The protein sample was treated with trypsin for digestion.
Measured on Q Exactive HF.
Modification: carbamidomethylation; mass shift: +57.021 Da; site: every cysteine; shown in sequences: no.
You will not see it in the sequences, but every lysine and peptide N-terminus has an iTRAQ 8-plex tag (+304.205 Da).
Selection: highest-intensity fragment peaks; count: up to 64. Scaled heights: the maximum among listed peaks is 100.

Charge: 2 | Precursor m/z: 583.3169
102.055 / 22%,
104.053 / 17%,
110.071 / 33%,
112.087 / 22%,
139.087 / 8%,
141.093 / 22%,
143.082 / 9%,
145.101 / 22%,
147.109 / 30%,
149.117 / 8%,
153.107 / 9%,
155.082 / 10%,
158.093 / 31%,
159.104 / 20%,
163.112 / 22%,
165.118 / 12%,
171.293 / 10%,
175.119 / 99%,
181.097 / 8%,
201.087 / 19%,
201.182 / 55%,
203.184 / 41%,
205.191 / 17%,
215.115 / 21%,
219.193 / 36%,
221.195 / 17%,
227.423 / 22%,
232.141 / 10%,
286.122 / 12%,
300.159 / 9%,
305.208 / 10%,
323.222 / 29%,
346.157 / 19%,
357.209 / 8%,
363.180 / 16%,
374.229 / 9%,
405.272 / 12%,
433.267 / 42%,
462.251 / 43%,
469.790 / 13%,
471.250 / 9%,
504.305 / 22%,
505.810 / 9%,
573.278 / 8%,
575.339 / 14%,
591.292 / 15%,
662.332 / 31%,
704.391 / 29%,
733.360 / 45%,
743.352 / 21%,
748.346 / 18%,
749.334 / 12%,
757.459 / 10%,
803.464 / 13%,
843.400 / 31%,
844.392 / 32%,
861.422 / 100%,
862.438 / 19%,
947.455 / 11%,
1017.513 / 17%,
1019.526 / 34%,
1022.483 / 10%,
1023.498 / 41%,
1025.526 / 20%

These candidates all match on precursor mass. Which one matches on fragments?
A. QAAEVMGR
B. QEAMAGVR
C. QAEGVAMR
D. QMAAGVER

Pick A, QAAEVMGR. Matched b and y ions by option: 12 for A, 3 for B, 5 for C and 3 for D.

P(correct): 99%
Annotation:
102.06 → immonium E
104.05 → immonium M
112.09 → immonium R-NH3
158.09 → y1-NH3
175.12 → y1
215.12 → y2-NH3
232.14 → y2
346.16 → y3-NH3
363.18 → y3
405.27 → a1
433.27 → b1
462.25 → y4
504.31 → b2
573.28 → y5-H2O
575.34 → b3
591.29 → y5
662.33 → y6
704.39 → b4
733.36 → y7
803.46 → b5